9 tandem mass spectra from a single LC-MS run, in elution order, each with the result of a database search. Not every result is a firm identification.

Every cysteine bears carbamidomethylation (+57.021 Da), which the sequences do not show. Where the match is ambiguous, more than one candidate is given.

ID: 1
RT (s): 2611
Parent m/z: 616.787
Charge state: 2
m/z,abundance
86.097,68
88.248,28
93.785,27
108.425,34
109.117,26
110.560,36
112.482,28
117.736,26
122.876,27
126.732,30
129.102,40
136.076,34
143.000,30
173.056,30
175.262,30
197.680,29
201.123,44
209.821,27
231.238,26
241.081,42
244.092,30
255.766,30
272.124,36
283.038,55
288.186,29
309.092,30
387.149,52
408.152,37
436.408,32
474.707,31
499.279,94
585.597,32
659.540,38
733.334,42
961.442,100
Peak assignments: 733.334 = y6+, 961.442 = y8+, 173.056 = b2+, 272.124 = b3+, 387.149 = b4+, 129.102 = y1-H2O+, 86.097 = immonium L/I
Top hit: DGVDIDEENVK [high, 90%]
Protein match: Neural cell adhesion molecule 3 (ncam3, A0A671WMP0)
Neutral mass: 1231.559 Da

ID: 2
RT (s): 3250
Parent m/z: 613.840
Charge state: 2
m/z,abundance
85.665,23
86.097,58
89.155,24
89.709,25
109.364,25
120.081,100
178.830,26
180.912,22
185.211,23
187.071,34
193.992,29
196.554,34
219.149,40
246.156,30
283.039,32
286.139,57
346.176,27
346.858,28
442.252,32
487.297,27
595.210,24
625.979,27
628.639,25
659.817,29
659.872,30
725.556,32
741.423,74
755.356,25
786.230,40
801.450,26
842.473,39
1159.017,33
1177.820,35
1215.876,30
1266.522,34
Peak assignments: 741.423 = y7+, 842.473 = y8+, 187.071 = b2+, 286.139 = b3+, 86.097 = immonium L/I
Top hit: ADVVTPNGLNVK [high, 90%]
Protein match: Glycogen [starch] synthase (GYS2, A0A671V625)
Neutral mass: 1225.665 Da

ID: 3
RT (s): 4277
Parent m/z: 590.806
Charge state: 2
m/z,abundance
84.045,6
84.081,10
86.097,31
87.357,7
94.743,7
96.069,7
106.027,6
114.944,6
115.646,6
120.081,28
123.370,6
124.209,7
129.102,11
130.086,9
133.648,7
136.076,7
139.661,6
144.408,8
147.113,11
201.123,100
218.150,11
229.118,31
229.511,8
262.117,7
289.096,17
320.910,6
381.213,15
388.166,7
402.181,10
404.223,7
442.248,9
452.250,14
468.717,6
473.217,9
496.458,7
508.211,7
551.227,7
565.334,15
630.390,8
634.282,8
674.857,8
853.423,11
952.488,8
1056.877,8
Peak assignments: 147.113 = y1+, 218.150 = y2+, 381.213 = y3+, 452.250 = y4+, 565.334 = y5+, 853.423 = y7+, 952.488 = y8+, 229.118 = b2+, 129.102 = y1-H2O+, 130.086 = y1-NH3+, 201.123 = a2+, 289.096 = int(CQ), 388.166 = int(VCQ), 402.181 = int(CQI), 473.217 = int(CQIA), 84.045 = immonium Q-NH3, 84.081 = immonium K-NH3, 86.097 = immonium L/I, 136.076 = immonium Y
Top hit: DIVCQIAYAK [very high, 99%]
Protein match: Large ribosomal subunit protein uL18 (RPL5, A0A671V307)
Neutral mass: 1179.597 Da

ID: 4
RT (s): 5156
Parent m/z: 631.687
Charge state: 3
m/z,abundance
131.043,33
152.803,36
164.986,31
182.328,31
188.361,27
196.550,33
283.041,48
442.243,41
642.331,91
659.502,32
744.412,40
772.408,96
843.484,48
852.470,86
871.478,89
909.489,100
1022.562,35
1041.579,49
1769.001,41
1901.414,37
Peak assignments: 642.331 = y6+, 852.470 = y8+, 909.489 = y9+, 772.408 = b8+, 871.478 = b9+, 1041.579 = b11+, 744.412 = a8+, 843.484 = a9+
Top hit: RPLGGSGFVLGPISHSGVR [high, 90%]
Protein match: LRAT domain-containing protein (A0A671YCG6)
Neutral mass: 1892.039 Da

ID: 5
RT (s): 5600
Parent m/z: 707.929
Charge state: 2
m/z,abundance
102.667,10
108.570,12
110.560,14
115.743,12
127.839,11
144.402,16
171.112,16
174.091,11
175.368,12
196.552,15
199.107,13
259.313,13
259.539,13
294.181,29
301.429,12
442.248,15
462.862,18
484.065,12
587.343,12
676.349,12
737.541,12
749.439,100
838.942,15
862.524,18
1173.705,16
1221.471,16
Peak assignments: 749.439 = y6+, 862.524 = y7+, 1173.705 = y10+, 171.112 = b2+
Top hit: AVAPTILPNILHR [high, 90%]
Protein match: Cystathionine beta-synthase (CBS, A0A671XCX4)
Neutral mass: 1413.843 Da

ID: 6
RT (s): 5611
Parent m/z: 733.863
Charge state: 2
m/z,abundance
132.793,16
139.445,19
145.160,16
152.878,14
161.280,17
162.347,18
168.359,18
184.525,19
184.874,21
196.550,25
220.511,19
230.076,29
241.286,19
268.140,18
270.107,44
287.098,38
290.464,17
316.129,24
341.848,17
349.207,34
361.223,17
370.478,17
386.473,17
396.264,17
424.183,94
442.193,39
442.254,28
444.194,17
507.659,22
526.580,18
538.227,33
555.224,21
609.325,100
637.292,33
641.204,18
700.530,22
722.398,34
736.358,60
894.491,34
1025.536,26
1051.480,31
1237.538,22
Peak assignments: 349.207 = y3+, 609.325 = y5+, 722.398 = y6+, 894.491 = y8+, 1025.536 = y9+, 270.107 = b3+, 442.193 = b5+, 424.183 = b5-H2O+, 555.224 = b6-H2O+
Top hit: [Gln->pyro-Glu]-QASATMTALPYTTK [high, 90%]
Neutral mass: 1465.711 Da

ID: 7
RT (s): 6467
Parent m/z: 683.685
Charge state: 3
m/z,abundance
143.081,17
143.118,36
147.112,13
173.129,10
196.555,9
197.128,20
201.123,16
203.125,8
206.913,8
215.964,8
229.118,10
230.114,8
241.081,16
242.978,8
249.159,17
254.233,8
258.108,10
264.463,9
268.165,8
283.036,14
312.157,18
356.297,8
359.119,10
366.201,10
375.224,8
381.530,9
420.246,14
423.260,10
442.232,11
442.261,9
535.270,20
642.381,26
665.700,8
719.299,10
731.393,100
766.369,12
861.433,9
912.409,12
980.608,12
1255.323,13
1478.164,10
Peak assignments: 147.112 = y1+, 420.246 = y4+, 535.270 = y5+, 731.393 = y7+, 366.201 = y7++, 861.433 = b7+, 249.159 = a2+, 312.157 = int(PVD), 359.119 = int(DQD)
Top hit: LYLDQDLTQEVPVDSSVK [high, 90%]
Protein match: Isoleucine--tRNA ligase, cytoplasmic (IARS1, A0A671U5C9)
Neutral mass: 2048.033 Da

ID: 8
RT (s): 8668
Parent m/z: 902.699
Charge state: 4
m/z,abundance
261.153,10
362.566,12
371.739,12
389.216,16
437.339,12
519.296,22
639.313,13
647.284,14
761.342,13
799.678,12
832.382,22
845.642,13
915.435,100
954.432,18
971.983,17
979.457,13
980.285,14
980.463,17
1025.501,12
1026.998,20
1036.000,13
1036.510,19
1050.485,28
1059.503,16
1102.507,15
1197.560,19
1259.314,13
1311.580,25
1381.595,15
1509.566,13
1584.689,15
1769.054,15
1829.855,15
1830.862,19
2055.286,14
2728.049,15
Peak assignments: 519.296 = y4+, 1829.855 = y16+, 915.435 = y16++, 971.983 = y17++, 1036.000 = y18++, 1059.503 = b10+, 1026.998 = y18-H2O++, 389.216 = int(FIQ), 1036.510 = y18++ isotope, 1830.862 = y16+ isotope
Top hit: NLPAQATEYAFAFIQIPQDEDARADVVDCIVK [low, 60%]
Neutral mass: 3606.767 Da

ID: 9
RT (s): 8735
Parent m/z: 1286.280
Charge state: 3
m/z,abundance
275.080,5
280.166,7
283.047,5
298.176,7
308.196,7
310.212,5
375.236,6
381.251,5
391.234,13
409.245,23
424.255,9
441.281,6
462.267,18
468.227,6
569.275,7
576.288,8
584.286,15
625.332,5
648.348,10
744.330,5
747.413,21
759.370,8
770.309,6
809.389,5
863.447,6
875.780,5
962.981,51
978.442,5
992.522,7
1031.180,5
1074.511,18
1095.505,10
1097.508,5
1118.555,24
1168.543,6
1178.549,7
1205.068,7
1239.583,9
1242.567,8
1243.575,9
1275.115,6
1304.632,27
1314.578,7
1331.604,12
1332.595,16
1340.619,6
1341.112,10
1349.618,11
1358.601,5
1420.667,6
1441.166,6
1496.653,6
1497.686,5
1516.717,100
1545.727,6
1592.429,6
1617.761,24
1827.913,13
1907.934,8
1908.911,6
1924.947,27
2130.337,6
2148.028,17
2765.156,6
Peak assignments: 375.236 = y3+, 462.267 = y4+, 648.348 = y5+, 747.413 = y6+, 1118.555 = y10+, 1304.632 = y11+, 1516.717 = y13+, 1617.761 = y14+, 809.389 = y14++, 1827.913 = y16+, 1924.947 = y17+, 962.981 = y17++, 625.332 = b7+, 1349.618 = b14+, 1545.727 = b16+, 1907.934 = y17-NH3+, 1097.508 = b12-H2O+, 1168.543 = b13-H2O+, 1331.604 = b14-H2O+, 1332.595 = b14-NH3+, 275.080 = int(NC), 308.196 = int(PPL), 310.212 = int(PVI), 409.245 = int(PPLT), 424.255 = int(PVIN), 468.227 = int(CPPL), 584.286 = int(PVINC)
Top hit: SNGLGPVMSGNTAYPVINCPPLTPDWGAQDVWSSLR [high, 90%]
Protein match: PurE domain-containing protein (PAICS, A0A671TYT7)
Neutral mass: 3855.818 Da

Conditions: This one is from Sparus aurata. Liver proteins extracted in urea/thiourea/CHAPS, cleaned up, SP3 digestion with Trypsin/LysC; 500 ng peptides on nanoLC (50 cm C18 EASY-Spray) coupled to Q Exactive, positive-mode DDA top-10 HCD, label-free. Conditions of this sample: material: liver; trial: net handling; time: 45 days. The sample was digested using trypsin. Data acquired on Q Exactive.